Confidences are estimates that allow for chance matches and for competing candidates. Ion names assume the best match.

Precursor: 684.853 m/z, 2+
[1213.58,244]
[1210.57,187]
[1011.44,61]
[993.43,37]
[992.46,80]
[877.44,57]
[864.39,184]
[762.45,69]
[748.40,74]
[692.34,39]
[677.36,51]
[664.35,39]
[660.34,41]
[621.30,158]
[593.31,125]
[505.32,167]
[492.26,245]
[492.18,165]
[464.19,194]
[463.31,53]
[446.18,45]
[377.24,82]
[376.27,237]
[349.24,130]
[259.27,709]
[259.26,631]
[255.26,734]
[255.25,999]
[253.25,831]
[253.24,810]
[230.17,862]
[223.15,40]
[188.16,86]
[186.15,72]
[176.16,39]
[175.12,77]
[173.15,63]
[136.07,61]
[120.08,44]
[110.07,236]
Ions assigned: 376.27 is y1 +K(tmt), 505.32 is y2 +E, 677.36 is y4 +GD, 748.40 is y5 +A, 877.44 is y6 +E, 992.46 is y7 +N(deam), 377.24 is b1 +(tmt)-F, 492.26 is b2 +N(deam), 621.30 is b3 +E, 692.34 is b4 +A, 864.39 is b6 +GD, 993.43 is b7 +E, 660.34 is y4-17, 349.24 is a1, 593.31 is a3, 664.35 is a4, 120.08 is immonium F, 230.17 is cleaved tag
Putative IDs:
#1 (tmt)-FN(deam)EAGDEK(tmt) 99%
PTMs: a TMT 6/10/11-plex tag on the N-terminus, deamidation on N2 and a TMT 6/10/11-plex tag on K8
Chemical formula: C54[13C]8H95N11[15N]2O21
Intensity explained: 29%
Bond coverage: 6 of 7
From protein: ATP synthase subunit alpha (MGAL_10B056553, A0A8B6CRC1)
Location: 230-237
Species: Mytilus galloprovincialis
Neutral mass: 1367.691 Da
Order not fixed by the main ion series: G5-D6

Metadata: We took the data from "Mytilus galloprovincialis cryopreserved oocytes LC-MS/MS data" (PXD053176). The sample material stems from Mytilus galloprovincialis. Sample details: material: oocytes; multiplexed conditions: seawater control, DMSO 1.5 M, ethylene glycol 1.5 M, each cryoprotectant with flash freezing or monitored slow freezing; fraction: 1. For digestion, trypsin was used. The data come from LTQ Orbitrap Elite.